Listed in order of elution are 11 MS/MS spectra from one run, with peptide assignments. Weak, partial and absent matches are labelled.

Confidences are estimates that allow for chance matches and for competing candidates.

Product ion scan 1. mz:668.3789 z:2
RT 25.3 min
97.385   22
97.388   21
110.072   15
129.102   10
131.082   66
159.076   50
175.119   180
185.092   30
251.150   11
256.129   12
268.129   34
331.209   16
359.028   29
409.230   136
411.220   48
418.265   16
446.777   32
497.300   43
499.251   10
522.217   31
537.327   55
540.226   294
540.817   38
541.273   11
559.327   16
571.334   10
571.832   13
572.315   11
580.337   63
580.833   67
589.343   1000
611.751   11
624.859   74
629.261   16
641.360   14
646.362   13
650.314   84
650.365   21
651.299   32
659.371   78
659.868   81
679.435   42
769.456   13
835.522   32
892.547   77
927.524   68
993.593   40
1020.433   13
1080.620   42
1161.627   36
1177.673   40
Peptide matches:
1. SAPSTGGVK(+14.02)KPHR	85%
2. other	15%
PTMs: methylation on K9
Calculated monoisotopic mass: 1334.7419 Da
Precursor error: +1.0 ppm
From protein: Histone H3.3 (H3-3A, P84243)
Measured neutral mass: 1334.743 Da
Peak identities: y1 (175.119), y3 (409.230), y4 (537.327), y5 (679.435), y7 (835.522), y7++ (418.265), y8 (892.547), y8++ (446.777), y9 (993.593), y9++ (497.300), y10 (1080.620), y10++ (540.817), y11 (1177.673), y11++ (589.343), y12++ (624.859), b2 (159.076), b3 (256.129), b10 (927.524), b12 (1161.627), y11-H2O++ (580.337), y11-NH3++ (580.833), b12-H2O++ (572.315), a2 (131.082), precursor-H2O++ (659.371), precursor-NH3++ (659.868), internal PS (185.092), internal PSTGGV (499.251), immonium H (110.072)

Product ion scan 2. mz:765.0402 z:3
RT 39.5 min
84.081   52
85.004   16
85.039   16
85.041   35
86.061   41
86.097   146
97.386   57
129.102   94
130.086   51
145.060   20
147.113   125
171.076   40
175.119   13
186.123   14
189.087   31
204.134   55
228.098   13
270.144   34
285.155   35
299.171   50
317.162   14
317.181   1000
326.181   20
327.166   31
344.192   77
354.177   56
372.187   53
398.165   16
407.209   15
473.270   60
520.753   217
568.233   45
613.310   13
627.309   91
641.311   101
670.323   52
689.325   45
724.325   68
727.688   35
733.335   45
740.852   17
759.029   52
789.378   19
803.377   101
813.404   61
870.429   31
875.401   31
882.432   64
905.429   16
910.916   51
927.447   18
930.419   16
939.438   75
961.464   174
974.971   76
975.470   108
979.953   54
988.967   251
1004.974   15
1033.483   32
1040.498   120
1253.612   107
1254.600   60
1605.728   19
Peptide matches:
1. GGLGSP(+15.99)GPKGDKGEP(+15.99)GGPGADGVP(+15.99)GK	70%
2. other	30%
Measured neutral mass: 2292.099 Da
Peak identities: y1 (147.113), y2 (204.134), y3 (317.181), y5 (473.270), y9 (813.404), y9++ (407.209), y10 (870.429), y11 (927.447), y12 (1040.498), y12++ (520.753), y21++ (961.464), y22++ (1004.974), y23++ (1033.483), y23+++ (689.325), b4 (285.155), b5 (372.187), b14 (1253.612), b14++ (627.309), b17++ (740.852), b18++ (789.378), b21++ (910.916), b23++ (988.967), y1-H2O (129.102), y1-NH3 (130.086), y2-H2O (186.123), y3-H2O (299.171), b5-H2O (354.177), b22-H2O++ (930.419), b23-H2O++ (979.953), a5 (344.192), precursor-H2O+++ (759.029), internal GS (145.060), internal P(+15.99)G (171.076), internal P(+15.99)GG (228.098), internal GVP(+15.99) (270.144), internal GVP(+15.99)G (327.166), internal PGADG (398.165), immonium K-NH3 (84.081), immonium L/I (86.097)

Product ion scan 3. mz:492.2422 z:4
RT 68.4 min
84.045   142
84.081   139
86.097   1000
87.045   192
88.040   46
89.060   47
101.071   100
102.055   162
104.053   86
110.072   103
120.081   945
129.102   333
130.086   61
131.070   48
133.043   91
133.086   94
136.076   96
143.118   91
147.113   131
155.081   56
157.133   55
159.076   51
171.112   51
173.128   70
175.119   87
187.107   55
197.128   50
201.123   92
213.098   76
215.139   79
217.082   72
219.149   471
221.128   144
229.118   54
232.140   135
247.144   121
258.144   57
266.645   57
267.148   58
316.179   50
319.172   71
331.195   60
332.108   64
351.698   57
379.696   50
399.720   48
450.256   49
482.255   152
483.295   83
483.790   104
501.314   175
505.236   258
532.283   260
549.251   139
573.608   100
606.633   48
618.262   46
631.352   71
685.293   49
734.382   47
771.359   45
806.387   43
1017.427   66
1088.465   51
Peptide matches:
1. FVEGAREVEMDAVGKDGR via the M+1 peak	90%
PTMs: none
Calculated monoisotopic mass: 1963.9422 Da
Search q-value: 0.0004
From protein: Carbamoyl-phosphate synthase [ammonia], mitochondrial (CPS1, P31327)
Measured neutral mass: 1964.940 Da (M+1 peak)
Peak identities: y1 (175.119), y2 (232.140), y5 (532.283), y5++ (266.645), y6 (631.352), y6++ (316.179), y7++ (351.698), y16+++ (573.608), y17+++ (606.633), b2 (247.144), a2 (219.149), immonium E-H2O (84.045), immonium K-NH3 (84.081), immonium D (88.040), immonium E (102.055), immonium M (104.053), immonium F (120.081), y5++ isotope (267.148)

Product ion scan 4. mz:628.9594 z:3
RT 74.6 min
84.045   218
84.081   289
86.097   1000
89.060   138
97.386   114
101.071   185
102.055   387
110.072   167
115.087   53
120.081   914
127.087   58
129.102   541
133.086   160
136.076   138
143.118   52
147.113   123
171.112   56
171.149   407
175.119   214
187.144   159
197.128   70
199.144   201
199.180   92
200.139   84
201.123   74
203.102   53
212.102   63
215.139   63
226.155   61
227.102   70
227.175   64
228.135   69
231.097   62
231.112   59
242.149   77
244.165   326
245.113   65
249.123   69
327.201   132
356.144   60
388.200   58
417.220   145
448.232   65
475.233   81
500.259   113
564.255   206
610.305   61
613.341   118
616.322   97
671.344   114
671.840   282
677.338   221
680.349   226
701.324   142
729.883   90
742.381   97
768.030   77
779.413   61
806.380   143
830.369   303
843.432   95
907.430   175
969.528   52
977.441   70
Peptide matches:
1. KC(+57.02)VSPEEFTEIM(+15.99)NQR via the M+1 peak	99%
PTMs: carbamidomethylation on C2 and oxidation on M12
Calculated monoisotopic mass: 1882.8553 Da
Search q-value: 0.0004
From protein: Hydroxymethylglutaryl-CoA synthase, mitochondrial (HMGCS2, P54868)
Measured neutral mass: 1883.856 Da (M+1 peak)
Peak identities: y1 (175.119), y3 (417.220), y4 (564.255), y5 (677.338), y6 (806.380), y7 (907.430), b3 (388.200), b4 (475.233), b6 (701.324), b7 (830.369), b8 (977.441), y4-CH4SO (500.259), y5-CH4SO (613.341), y6-CH4SO (742.381), y7-CH4SO (843.432), internal PEE (356.144), immonium E-H2O (84.045), immonium K-NH3 (84.081), immonium L/I (86.097), immonium Q (101.071), immonium E (102.055), immonium F (120.081)

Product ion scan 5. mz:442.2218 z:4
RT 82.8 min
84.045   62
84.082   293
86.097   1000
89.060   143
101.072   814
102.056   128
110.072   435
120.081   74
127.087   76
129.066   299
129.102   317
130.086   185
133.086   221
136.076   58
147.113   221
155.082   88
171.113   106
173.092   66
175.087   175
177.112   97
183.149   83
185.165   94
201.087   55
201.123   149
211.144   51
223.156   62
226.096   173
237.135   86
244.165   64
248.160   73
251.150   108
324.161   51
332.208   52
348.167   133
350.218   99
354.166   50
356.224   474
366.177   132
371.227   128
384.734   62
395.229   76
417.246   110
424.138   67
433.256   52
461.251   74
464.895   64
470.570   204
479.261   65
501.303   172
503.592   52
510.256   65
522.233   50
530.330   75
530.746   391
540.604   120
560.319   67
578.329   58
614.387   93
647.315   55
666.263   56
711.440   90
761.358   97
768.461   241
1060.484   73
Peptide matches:
1. GAEVHLVP(+15.99)WNHDFTK	45%
2. GAEVHLVPW(+15.99)NHDFTK	25%
3. other	30%
Positional isomers that this scan does not fully resolve.
Measured neutral mass: 1764.858 Da
Peak identities, assuming the first: y1 (147.113), y2 (248.160), y3 (395.229), y4 (510.256), y5 (647.315), y5++ (324.161), y6 (761.358), y8 (1060.484), y8++ (530.746), y8+++ (354.166), y11+++ (470.570), y12+++ (503.592), b2 (129.066), y1-H2O (129.102), y1-NH3 (130.086), y8-NH3++ (522.233), a2 (101.072), internal AE-CO (173.092), internal AE (201.087), internal HL-CO (223.156), internal VH (237.135), internal HL (251.150), internal EVH-H2O (348.167), internal VHL (350.218), internal EVH (366.177), internal EVHL (479.261), internal P(+15.99)WNHD (666.263), immonium E-H2O (84.045), immonium K-NH3 (84.082), immonium L/I (86.097), immonium E (102.056), immonium H (110.072), immonium F (120.081)

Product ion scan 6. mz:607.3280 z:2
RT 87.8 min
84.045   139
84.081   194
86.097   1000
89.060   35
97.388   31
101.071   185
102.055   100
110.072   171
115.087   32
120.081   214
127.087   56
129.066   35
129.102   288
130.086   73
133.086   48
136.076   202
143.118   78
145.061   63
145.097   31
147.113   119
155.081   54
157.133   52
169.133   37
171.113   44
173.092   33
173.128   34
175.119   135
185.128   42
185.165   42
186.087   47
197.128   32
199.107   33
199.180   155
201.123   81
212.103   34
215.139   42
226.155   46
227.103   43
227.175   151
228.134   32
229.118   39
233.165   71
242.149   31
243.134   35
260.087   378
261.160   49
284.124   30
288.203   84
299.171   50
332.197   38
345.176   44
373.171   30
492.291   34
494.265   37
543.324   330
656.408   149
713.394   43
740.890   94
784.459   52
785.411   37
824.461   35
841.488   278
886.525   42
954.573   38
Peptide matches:
1. SGDLGQLPTGIR	99%
PTMs: none
Calculated monoisotopic mass: 1212.6463 Da
Precursor error: -4.0 ppm
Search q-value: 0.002
From protein: Phosphoenolpyruvate carboxykinase [GTP], mitochondrial (PCK2, Q16822)
Measured neutral mass: 1212.641 Da
Peak identities: y1 (175.119), y2 (288.203), y5 (543.324), y6 (656.408), y7 (784.459), y8 (841.488), y9 (954.573), b2 (145.061), b3 (260.087), b4 (373.171), y8-NH3 (824.461), a4 (345.176), internal LG-CO (143.118), internal LG (171.113), internal GQ (186.087), internal PT (199.107), internal DL-CO (201.123), internal DL (229.118), internal QL (242.149), internal LGQ (299.171), immonium Q-NH3 (84.045), immonium L/I (86.097), immonium Q (101.071)

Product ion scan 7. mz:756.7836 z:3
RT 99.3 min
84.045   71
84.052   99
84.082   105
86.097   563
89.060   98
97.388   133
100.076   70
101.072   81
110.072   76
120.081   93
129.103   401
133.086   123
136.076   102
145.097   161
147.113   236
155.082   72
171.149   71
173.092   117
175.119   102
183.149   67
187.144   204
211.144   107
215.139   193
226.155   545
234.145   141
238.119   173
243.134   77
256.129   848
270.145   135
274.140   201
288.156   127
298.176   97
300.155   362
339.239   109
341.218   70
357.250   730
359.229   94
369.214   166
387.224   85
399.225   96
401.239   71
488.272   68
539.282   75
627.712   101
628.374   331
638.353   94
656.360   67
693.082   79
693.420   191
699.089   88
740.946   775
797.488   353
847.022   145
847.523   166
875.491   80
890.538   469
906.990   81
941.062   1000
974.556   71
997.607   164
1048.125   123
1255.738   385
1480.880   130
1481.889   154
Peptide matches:
1. ATTITSVLPKPALVASRVEVSK via the M+1 peak	99%
PTMs: none
Calculated monoisotopic mass: 2266.3260 Da
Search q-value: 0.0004
From protein: Carbamoyl-phosphate synthase [ammonia], mitochondrial (CPS1, P31327)
Measured neutral mass: 2267.329 Da (M+1 peak)
Peak identities: y1 (147.113), y2 (234.145), y8 (875.491), y9 (974.556), y12 (1255.738), y12++ (628.374), y14 (1480.880), y14++ (740.946), y15++ (797.488), y16++ (847.022), y17++ (890.538), y18++ (941.062), y19++ (997.607), y20++ (1048.125), y20+++ (699.089), b2 (173.092), b3 (274.140), b4 (387.224), b5 (488.272), y1-H2O (129.103), b2-H2O (155.082), b3-H2O (256.129), b4-H2O (369.214), b7-H2O (656.360), a2 (145.097), a4 (359.229), internal LP-CO (183.149), internal TI-CO (187.144), internal LP (211.144), internal TI (215.139), internal PK (226.155), internal TSV-H2O (270.145), internal TSV (288.156), internal LPK (339.239), internal ITSV (401.239), immonium E-H2O (84.045), immonium K-NH3 (84.082), immonium L/I (86.097), y16++ isotope (847.523), y14 isotope (1481.889)

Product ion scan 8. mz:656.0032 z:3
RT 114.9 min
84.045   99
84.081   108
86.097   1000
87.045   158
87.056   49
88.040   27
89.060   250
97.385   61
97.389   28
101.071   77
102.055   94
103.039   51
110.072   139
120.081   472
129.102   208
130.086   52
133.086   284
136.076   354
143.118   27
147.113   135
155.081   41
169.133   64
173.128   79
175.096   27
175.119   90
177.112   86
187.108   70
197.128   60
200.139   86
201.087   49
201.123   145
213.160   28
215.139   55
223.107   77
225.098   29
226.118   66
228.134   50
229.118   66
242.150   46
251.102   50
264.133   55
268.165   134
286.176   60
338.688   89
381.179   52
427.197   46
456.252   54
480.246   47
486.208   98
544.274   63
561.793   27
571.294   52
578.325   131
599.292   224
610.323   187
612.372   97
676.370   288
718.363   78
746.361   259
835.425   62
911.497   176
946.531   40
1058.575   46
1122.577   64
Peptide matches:
1. HSGGFIFPPSYVPVVM(+15.99)SK via the M+1 peak	99%
PTMs: oxidation on M16
Calculated monoisotopic mass: 1963.9866 Da
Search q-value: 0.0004
From protein: UDP-glucuronosyltransferase 2B10 (UGT2B10, P36537)
Measured neutral mass: 1964.988 Da (M+1 peak)
Peak identities: y1 (147.113), y3 (381.179), y4 (480.246), y6 (676.370), y6++ (338.688), y10 (1122.577), y10++ (561.793), y11++ (610.323), b2 (225.098), b5 (486.208), b6 (599.292), b7 (746.361), y1-H2O (129.102), y1-NH3 (130.086), y6-CH4SO (612.372), y11-CH4SO++ (578.325), a6 (571.294), a7 (718.363), internal VP-CO (169.133), internal VP (197.128), internal SY-CO (223.107), internal SY (251.102), internal PPSYV (544.274), immonium K-NH3 (84.081), immonium L/I (86.097), immonium H (110.072), immonium F (120.081), immonium Y (136.076)

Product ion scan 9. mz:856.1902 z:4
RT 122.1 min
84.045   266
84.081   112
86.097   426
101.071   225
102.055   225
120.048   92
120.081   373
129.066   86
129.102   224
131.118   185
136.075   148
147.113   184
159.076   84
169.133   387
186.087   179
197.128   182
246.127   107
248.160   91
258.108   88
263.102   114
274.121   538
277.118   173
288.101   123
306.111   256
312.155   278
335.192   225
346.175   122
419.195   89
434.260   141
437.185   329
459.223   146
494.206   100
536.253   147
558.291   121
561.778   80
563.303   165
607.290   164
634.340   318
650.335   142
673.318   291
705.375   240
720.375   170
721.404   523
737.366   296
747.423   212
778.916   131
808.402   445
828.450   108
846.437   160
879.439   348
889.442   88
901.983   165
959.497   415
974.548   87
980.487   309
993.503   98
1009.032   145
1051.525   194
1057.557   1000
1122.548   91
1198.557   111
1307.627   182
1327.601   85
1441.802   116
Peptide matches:
1. GTM(+15.99)LGKIEFEGQPVDFVDPNKQNLIAEVSTK via the M+1 peak	99%
PTMs: oxidation on M3
Calculated monoisotopic mass: 3419.7283 Da
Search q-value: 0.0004
From protein: Carbamoyl-phosphate synthase [ammonia], mitochondrial (CPS1, P31327)
Measured neutral mass: 3420.732 Da (M+1 peak)
Peak identities: y1 (147.113), y2 (248.160), y3 (335.192), y4 (434.260), y5 (563.303), y6 (634.340), y7 (747.423), y9 (974.548), y13 (1441.802), y13++ (721.404), y14++ (778.916), y15++ (828.450), y16++ (901.983), y17++ (959.497), y18++ (1009.032), y19++ (1057.557), y19+++ (705.375), b2 (159.076), b3 (306.111), b4 (419.195), b8 (846.437), b9 (993.503), b10 (1122.548), b10++ (561.778), b12 (1307.627), y1-H2O (129.102), b3-H2O (288.101), internal PV-CO (169.133), internal GQ (186.087), internal PV (197.128), internal DF (263.102), internal EF (277.118), internal PVD (312.155), internal PVDF (459.223), internal PVDFV (558.291), internal PVDFVD (673.318), immonium E-H2O (84.045), immonium K-NH3 (84.081), immonium L/I (86.097), immonium Q (101.071), immonium E (102.055), immonium F (120.081)

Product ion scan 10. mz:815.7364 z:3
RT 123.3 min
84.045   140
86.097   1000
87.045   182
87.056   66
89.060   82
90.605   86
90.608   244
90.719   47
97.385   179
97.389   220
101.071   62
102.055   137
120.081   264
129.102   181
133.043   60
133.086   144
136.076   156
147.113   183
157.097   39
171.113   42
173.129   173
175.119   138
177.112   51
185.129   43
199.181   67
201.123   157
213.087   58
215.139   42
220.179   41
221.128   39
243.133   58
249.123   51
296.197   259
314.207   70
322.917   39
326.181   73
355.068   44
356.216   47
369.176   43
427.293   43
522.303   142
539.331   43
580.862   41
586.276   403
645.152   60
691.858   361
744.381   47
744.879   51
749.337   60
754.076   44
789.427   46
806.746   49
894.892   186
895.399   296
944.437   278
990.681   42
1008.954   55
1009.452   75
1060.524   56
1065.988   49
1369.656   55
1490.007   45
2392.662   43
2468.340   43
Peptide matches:
1. LSLLEVGC(+57.02)GTGANFKFYPPGC(+57.02)R via the M+2 peak	90%
PTMs: carbamidomethylation on C8 and carbamidomethylation on C21
Calculated monoisotopic mass: 2442.1824 Da
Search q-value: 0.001
From protein: Thiol S-methyltransferase TMT1A (TMT1A, Q9H8H3)
Measured neutral mass: 2444.187 Da (M+2 peak)
Peak identities: y1 (175.119), y5 (586.276), y6 (749.337), y16++ (894.892), y17++ (944.437), y18++ (1008.954), b2 (201.123), b3 (314.207), b4 (427.293), b3-H2O (296.197), a2 (173.129), internal VG-CO (129.102), internal VG (157.097), internal LE-CO (215.139), internal LE (243.133), internal LLE (356.216), immonium E-H2O (84.045), immonium L/I (86.097), immonium N (87.056), immonium E (102.055), immonium F (120.081), immonium C(cam) (133.043), immonium Y (136.076), y16++ isotope (895.399), y18++ isotope (1009.452)

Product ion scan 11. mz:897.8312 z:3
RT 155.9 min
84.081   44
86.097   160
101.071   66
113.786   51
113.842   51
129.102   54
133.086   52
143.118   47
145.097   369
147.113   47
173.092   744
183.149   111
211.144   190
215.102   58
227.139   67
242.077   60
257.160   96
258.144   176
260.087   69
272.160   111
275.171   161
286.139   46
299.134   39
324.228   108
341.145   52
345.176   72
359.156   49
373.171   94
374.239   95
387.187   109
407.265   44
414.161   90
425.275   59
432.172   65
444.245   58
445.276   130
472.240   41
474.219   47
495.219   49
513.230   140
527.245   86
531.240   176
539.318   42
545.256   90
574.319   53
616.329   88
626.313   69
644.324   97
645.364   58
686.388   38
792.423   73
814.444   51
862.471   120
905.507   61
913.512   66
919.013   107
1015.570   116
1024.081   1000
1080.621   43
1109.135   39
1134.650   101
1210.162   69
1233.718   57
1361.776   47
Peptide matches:
1. TAVDSGIPLLTNFQVTKLFAEAVQK via the M+1 peak	99%
PTMs: none
Calculated monoisotopic mass: 2689.4691 Da
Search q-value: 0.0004
From protein: Carbamoyl-phosphate synthase [ammonia], mitochondrial (CPS1, P31327)
Measured neutral mass: 2690.472 Da (M+1 peak)
Peak identities: y1 (147.113), y2 (275.171), y3 (374.239), y4 (445.276), y5 (574.319), y7 (792.423), y8 (905.507), y10 (1134.650), y11 (1233.718), y12 (1361.776), y15++ (862.471), y16++ (919.013), y18++ (1024.081), y19++ (1080.621), y20++ (1109.135), y22++ (1210.162), b2 (173.092), b3 (272.160), b4 (387.187), b5 (474.219), b6 (531.240), b7 (644.324), y1-H2O (129.102), y2-H2O (257.160), y2-NH3 (258.144), y18-NH3++ (1015.570), b6-H2O (513.230), b7-H2O (626.313), a2 (145.097), a7 (616.329), internal IP-CO (183.149), internal IP (211.144), internal VD (215.102), internal DSG-H2O (242.077), internal DSG (260.087), internal AVD (286.139), internal IPL (324.228), internal VDSG (359.156), internal AVDS (373.171), internal PLLT (425.275), internal PLLTN (539.318), internal PLLTNF (686.388), immonium K-NH3 (84.081), immonium L/I (86.097), immonium Q (101.071)

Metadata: This sample is of Homo sapiens origin. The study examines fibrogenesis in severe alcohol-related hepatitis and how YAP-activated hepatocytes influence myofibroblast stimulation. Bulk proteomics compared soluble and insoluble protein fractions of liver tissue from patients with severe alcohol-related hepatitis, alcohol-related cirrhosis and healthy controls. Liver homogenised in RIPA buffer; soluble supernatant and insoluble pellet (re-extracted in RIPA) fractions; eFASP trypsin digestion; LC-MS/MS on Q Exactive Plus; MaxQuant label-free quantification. Experimental condition: material: liver tissue; extract: insoluble fraction (RIPA pellet re-extraction). Cleavage enzyme: trypsin. Run on Q Exactive Plus, fragmented with HCD.